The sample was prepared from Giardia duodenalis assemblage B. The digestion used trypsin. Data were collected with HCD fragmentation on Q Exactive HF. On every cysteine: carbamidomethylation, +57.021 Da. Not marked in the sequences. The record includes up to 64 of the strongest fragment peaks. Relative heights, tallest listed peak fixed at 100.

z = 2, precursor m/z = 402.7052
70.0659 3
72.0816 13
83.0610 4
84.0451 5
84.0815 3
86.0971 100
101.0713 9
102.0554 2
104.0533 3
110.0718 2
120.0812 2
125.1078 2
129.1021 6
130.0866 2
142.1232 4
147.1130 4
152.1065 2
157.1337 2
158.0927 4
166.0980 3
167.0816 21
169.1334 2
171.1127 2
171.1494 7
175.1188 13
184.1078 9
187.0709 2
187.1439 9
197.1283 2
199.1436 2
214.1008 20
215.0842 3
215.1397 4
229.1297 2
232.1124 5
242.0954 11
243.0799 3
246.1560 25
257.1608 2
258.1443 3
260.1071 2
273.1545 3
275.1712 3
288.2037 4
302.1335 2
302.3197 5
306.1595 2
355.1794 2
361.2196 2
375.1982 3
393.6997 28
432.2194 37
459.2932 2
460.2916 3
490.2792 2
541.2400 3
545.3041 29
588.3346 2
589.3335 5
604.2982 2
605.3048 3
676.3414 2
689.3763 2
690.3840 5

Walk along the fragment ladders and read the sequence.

Given a precursor m/z of 402.7052 and a charge of 2+, the neutral mass equals 803.396 Da.

We read the y series from the C-terminus, starting from water plus a proton (19.018):
y1 175.1188: +156.1010 = R
y2 246.1560: +71.0372 = A
y3 375.1982: +129.0422 = E
y4 432.2194: +57.0212 = G
y5 545.3041: +113.0847 = L/I
y6 676.3414: +131.0373 = M
The last y ion falls 128.06 short of MH+, which corresponds to Q

The peptide assignment is QMLGEAR, for which the calculated mass is 803.396 Da. The ladders do not distinguish L from I.

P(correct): 99%
Fragment annotation:
84.0451,imm. E-H2O
86.0971,imm. L/I
101.0713,a1
102.0554,imm. E
104.0533,imm. M
158.0927,y1-NH3
171.1127,int(LG)
175.1188,y1
187.0709,int(GE)
229.1297,y2-NH3
232.1124,a2
242.0954,b2-H2O
243.0799,b2-NH3
246.1560,y2
260.1071,b2
273.1545,y5++
355.1794,b3-H2O
375.1982,y3
393.6997,precursor-H2O++
432.2194,y4
541.2400,b5-H2O
545.3041,y5
676.3414,y6